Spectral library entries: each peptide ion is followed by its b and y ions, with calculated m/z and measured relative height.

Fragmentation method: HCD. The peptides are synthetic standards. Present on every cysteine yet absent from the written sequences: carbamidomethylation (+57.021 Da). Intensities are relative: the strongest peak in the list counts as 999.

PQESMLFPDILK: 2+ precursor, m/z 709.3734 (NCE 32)
```
147.113 355 (y1)
226.119 999 (b2)
260.197 463 (y2)
355.161 617 (b3)
373.281 188 (y3)
442.193 160 (b4)
573.234 95 (b5)
585.361 815 (y5)
686.318 174 (b6)
732.429 472 (y6)
833.386 239 (b7)
845.513 298 (y7)
976.554 256 (y8)
1045.466 103 (b9)
1063.586 442 (y9)
1158.550 74 (b10)
1192.628 615 (y10)
1320.687 93 (y11)
```

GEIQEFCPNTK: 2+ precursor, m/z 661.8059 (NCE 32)
```
147.113 56 (y1)
187.071 337 (b2)
248.160 94 (y2)
300.155 130 (b3)
310.147 9 (y5++)
362.203 56 (y3)
383.681 22 (y6++)
428.214 27 (b4)
459.256 999 (y4)
512.232 33 (y8++)
557.257 38 (b5)
568.774 9 (y9++)
619.287 326 (y5)
633.295 3 (y10++)
704.325 12 (b6)
766.355 398 (y6)
864.356 8 (b7)
895.398 500 (y7)
1023.456 214 (y8)
1136.541 51 (y9)
1176.499 9 (b10)
```

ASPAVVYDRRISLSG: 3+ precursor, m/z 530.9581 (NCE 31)
```
159.076 127 (b2)
163.071 24 (y2)
256.129 8 (b3)
327.166 7 (b4)
394.741 133 (y7++)
452.254 5 (y8++)
525.303 19 (b6)
533.786 26 (y9++)
583.320 136 (y10++)
632.854 434 (y11++)
668.373 620 (y12++)
716.899 999 (y13++)
758.418 5 (b14++)
760.415 39 (y14++)
788.474 31 (y7)
```

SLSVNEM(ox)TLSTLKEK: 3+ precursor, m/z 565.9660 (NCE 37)
```
147.113 438 (y1)
201.123 910 (b2)
276.155 346 (y2)
288.155 163 (b3)
404.250 470 (y3)
517.334 243 (y4)
598.316 63 (y10++)
618.382 281 (y5)
655.337 303 (y11++)
705.414 999 (y6)
748.387 185 (y13++)
818.498 419 (y7)
919.546 577 (y8)
1066.581 334 (y9)
1195.624 56 (y10)
1309.667 139 (y11)
```

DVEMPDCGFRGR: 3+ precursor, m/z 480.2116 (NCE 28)
```
175.119 24 (y1)
215.103 188 (b2)
232.140 8 (y2)
268.159 3 (y4++)
344.145 100 (b3)
376.685 246 (y6++)
434.198 28 (y7++)
482.725 675 (y8++)
548.245 410 (y9++)
612.766 999 (y10++)
752.362 5 (y6)
867.389 4 (y7)
964.442 6 (y8)
```

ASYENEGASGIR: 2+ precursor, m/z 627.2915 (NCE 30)
```
159.076 280 (b2)
175.119 345 (y1)
322.140 87 (b3)
345.224 120 (y3)
432.257 276 (y4)
451.182 93 (b4)
503.294 131 (y5)
548.257 63 (y10++)
560.315 999 (y6)
689.358 430 (y7)
803.401 908 (y8)
932.443 508 (y9)
1095.506 152 (y10)
```

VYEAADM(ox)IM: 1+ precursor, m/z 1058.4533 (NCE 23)
```
263.139 30 (b2)
263.142 30 (y2)
392.182 39 (b3)
410.178 96 (y3)
463.219 60 (b4)
525.205 130 (y4)
534.256 110 (b5)
596.242 118 (y5)
649.283 214 (b6)
667.279 196 (y6)
796.318 786 (b7)
796.322 786 (y7)
909.402 999 (b8)
959.385 15 (y8)
```

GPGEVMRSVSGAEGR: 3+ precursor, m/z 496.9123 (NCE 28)
```
155.081 118 (b2)
175.119 15 (y1)
212.103 48 (b3)
216.614 3 (y4++)
232.140 54 (y2)
245.124 3 (y5++)
288.640 21 (y6++)
341.146 48 (b4)
361.183 18 (y3)
364.181 6 (b7++)
407.697 14 (b8++)
432.220 18 (y4)
440.214 14 (b5)
457.232 20 (b9++)
459.741 43 (y9++)
489.242 75 (y5)
500.748 10 (b10++)
525.261 202 (y10++)
574.796 418 (y11++)
576.274 192 (y6)
639.317 149 (y12++)
667.828 999 (y13++)
675.342 11 (y7)
716.354 10 (y14++)
727.356 6 (b7)
762.374 18 (y8)
814.388 13 (b8)
913.456 11 (b9)
```

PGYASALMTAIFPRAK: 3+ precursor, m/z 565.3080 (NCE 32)
```
147.113 17 (y1)
155.081 189 (b2)
236.156 33 (y4++)
309.690 117 (y5++)
318.145 158 (b3)
366.232 83 (y6++)
374.251 34 (y3)
389.182 157 (b4)
401.750 67 (y7++)
452.274 104 (y8++)
471.304 771 (y4)
476.214 77 (b5)
517.794 61 (y9++)
547.251 345 (b6)
574.336 24 (y10++)
609.855 29 (y11++)
618.372 999 (y5)
653.371 93 (y12++)
660.335 580 (b7)
688.890 68 (y13++)
731.456 792 (y6)
770.421 80 (y14++)
791.376 165 (b8)
798.932 125 (y15++)
802.493 552 (y7)
892.423 73 (b9)
903.541 641 (y8)
963.460 84 (b10)
1034.582 216 (y9)
1076.544 30 (b11)
1147.666 49 (y10)
1218.703 15 (y11)
1305.735 18 (y12)
```

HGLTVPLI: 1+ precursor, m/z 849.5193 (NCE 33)
```
195.088 652 (b2)
308.172 499 (b3)
342.239 265 (y3)
409.219 492 (b4)
508.288 999 (b5)
718.425 46 (b7)
```

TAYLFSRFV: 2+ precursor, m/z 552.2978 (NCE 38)
```
118.086 9 (y1)
173.092 341 (b2)
265.155 65 (y2)
336.155 158 (b3)
421.256 51 (y3)
449.239 9 (b4)
508.288 269 (y4)
655.356 999 (y5)
768.440 621 (y6)
839.441 16 (b7)
931.504 465 (y7)
1002.541 52 (y8)
```

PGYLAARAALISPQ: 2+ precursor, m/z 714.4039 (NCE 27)
```
147.076 90 (y1)
155.081 21 (b2)
244.129 999 (y2)
318.145 48 (b3)
331.161 449 (y3)
400.724 3 (b8++)
431.229 19 (b4)
436.243 23 (b9++)
444.245 14 (y4)
492.785 52 (b10++)
502.266 13 (b5)
549.327 20 (b11++)
557.329 14 (y5)
573.303 4 (b6)
592.843 38 (b12++)
628.366 2 (y6)
641.369 15 (b13++)
699.404 2 (y7)
729.404 9 (b7)
800.441 7 (b8)
855.505 8 (y8)
871.478 37 (b9)
926.542 18 (y9)
984.562 67 (b10)
997.579 30 (y10)
1097.647 238 (b11)
1110.663 13 (y11)
1184.679 291 (b12)
1273.726 6 (y12)
1330.748 7 (y13)
```

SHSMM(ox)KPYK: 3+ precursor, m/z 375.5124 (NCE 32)
```
147.113 795 (y1)
204.118 197 (y3++)
225.098 999 (b2)
310.176 518 (y2)
312.130 384 (b3)
407.229 757 (y3)
443.171 146 (b4)
535.324 110 (y4)
682.359 87 (y5)
```

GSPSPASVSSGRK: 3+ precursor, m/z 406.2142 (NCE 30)
```
145.061 175 (b2)
147.113 7 (y1)
224.137 21 (y4++)
267.653 118 (y5++)
317.188 19 (y6++)
329.146 4 (b4)
360.235 56 (y3)
360.704 63 (y7++)
396.222 62 (y8++)
444.749 999 (y9++)
447.267 168 (y4)
488.265 329 (y10++)
534.299 571 (y5)
536.791 140 (y11++)
633.368 133 (y6)
720.400 336 (y7)
791.437 173 (y8)
888.490 183 (y9)
975.522 48 (y10)
```